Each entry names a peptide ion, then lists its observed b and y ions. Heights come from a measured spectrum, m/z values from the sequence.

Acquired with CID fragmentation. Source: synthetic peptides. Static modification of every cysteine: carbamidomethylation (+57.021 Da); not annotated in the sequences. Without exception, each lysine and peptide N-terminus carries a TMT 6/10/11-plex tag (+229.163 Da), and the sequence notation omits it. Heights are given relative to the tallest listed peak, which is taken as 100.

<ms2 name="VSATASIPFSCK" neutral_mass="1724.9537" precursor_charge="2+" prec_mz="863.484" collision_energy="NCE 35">
<mzs>329.239 376.276 416.271 487.308 536.306 588.355 623.338 659.393 746.425 770.407 867.460 956.561 980.544 1067.576 1103.630 1138.613 1190.662 1239.661 1310.698 1350.693 1397.730</mzs>
<intensities>22 33 19 34 20 34 39 45 100 14 56 3 30 42 8 28 5 34 11 8 41</intensities>
<annotation>"b1" "y1" "b2" "b3" "y2" "b4" "y3" "b5" "b6" "y4" "y5" "b8" "y6" "y7" "b9" "y8" "b10" "y9" "y10" "b11" "y11"</annotation>
</ms2>

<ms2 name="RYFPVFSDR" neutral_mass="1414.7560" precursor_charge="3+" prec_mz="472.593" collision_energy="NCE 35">
<mzs>175.119 193.639 275.171 290.146 348.705 360.687 377.178 386.271 397.232 446.766 520.300 524.246 549.335 563.816 621.329 623.315 696.403 720.367 867.436 892.524 1030.499</mzs>
<intensities>23 7 8 1 12 6 8 3 18 20 9 38 3 6 100 12 4 19 3 4 1</intensities>
<annotation>"y1" "b1²⁺" "b2²⁺" "y2" "b3²⁺" "y6²⁺" "y3" "b1" "b4²⁺" "b5²⁺" "b6²⁺" "y4" "b2" "b7²⁺" "b8²⁺" "y5" "b3" "y6" "y7" "b5" "y8"</annotation>
</ms2>

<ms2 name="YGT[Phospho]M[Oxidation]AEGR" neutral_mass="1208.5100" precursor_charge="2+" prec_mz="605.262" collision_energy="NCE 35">
<mzs>175.119 232.140 361.183 393.234 409.149 432.220 450.255 579.255 631.269 760.270 778.304 817.291 849.342 978.384 1035.406</mzs>
<intensities>3 79 19 12 2 20 8 100 9 2 5 13 17 53 7</intensities>
<annotation>"y1" "y2" "y3" "b1" "y7²⁺" "y4" "b2" "y5" "b3" "y6" "b4" "y7" "b5" "b6" "b7"</annotation>
</ms2>

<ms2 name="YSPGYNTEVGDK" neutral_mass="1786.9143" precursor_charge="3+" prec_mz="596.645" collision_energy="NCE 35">
<mzs>376.276 439.245 480.266 491.303 496.267 548.324 577.318 634.340 647.393 654.835 698.351 776.435 797.403 877.483 911.446 991.526</mzs>
<intensities>20 9 17 24 6 100 5 3 65 14 3 12 9 6 5 3</intensities>
<annotation>"y1" "y6²⁺" "b2" "y2" "y7²⁺" "y3" "b3" "b4" "y4" "y10²⁺" "y11²⁺" "y5" "b5" "y6" "b6" "y7"</annotation>
</ms2>

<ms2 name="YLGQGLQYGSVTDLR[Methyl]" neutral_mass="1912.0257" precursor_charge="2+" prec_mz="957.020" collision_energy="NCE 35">
<mzs>302.219 393.234 417.246 506.318 518.293 563.339 617.362 691.398 704.394 748.419 761.415 861.503 924.479 989.562 1052.537 1152.625 1165.621 1209.646 1222.643 1296.679 1350.701 1395.747 1407.723 1496.795 1520.807 1611.822 1724.906</mzs>
<intensities>31 11 1 12 2 5 2 14 4 12 12 18 30 24 11 15 5 10 21 6 6 8 24 4 18 100 7</intensities>
<annotation>"y2" "b1" "y3" "b2" "y4" "b3" "y5" "b4" "y6" "b5" "y7" "b6" "y8" "b7" "y9" "b8" "y10" "b9" "y11" "b10" "y12" "b11" "y13" "b12" "y14" "b13" "b14"</annotation>
</ms2>